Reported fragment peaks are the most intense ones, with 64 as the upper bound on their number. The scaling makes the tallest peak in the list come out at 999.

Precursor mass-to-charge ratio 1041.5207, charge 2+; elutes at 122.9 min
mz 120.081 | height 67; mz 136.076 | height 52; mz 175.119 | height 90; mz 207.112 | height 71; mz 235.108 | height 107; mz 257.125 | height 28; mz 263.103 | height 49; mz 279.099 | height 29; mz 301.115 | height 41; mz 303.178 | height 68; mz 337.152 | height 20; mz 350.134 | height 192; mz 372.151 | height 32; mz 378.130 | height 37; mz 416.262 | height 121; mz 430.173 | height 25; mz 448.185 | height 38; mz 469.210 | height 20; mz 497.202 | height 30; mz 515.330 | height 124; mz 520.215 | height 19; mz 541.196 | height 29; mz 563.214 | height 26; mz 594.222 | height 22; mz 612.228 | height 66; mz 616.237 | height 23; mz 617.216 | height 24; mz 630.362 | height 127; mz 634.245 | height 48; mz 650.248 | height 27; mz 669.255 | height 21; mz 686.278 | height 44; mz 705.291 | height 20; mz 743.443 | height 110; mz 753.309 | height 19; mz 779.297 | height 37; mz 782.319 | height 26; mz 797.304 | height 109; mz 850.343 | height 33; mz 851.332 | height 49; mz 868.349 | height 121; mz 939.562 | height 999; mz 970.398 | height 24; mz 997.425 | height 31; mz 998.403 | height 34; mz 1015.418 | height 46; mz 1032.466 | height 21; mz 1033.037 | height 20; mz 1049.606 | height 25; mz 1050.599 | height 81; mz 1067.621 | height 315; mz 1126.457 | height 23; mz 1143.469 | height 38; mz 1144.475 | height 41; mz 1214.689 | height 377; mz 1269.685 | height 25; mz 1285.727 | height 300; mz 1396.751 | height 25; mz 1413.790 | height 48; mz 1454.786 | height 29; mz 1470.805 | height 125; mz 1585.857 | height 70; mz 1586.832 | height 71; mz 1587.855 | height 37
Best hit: AYDFDGQAFQPVLDVLQR - 99%
Molecular formula: C95H140N24O29; Error: +2.4 ppm; Explained intensity: 86%; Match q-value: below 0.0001; Residues whose order the peaks leave open: A1-Y2, P11-V12
Fragment matches: 939.562 = y8 | 1214.689 = y10 | 1067.621 = y9 | 1285.727 = y11 | 350.134 = b3 | 630.362 = y5 | 1470.805 = y13 | 515.330 = y4 | 868.349 = b8 | 416.262 = y3 | 743.443 = y6 | 797.304 = b7 | 235.108 = b2 | 175.119 = y1 | 1050.599 = y9-NH3 | 207.112 = a2 | 303.178 = y2 | 120.081 = immonium F | 612.228 = b5 | 136.076 = immonium Y | 263.103 = internal DF | 1413.790 = y12 | 1015.418 = b9 | 1144.475 = b10 iso1 | 301.115 = internal DGQ | 1143.469 = b10 | 448.185 = internal FDGQ | 378.130 = internal DFD | 779.297 = b7-H2O | 850.343 = b8-H2O | 372.151 = internal DGQA | 497.202 = b4 | 541.196 = internal YDFD | 279.099 = internal YD | 257.125 = internal GQA | 1049.606 = y9-H2O | 1396.751 = y12-NH3 | 1126.457 = b10-NH3 | 594.222 = b5-H2O | 669.255 = b6 | 469.210 = a4

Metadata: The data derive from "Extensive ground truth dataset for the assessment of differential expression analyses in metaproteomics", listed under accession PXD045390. Enzyme: trypsin. Mass spectrometer Orbitrap Exploris 480, fragmentation HCD.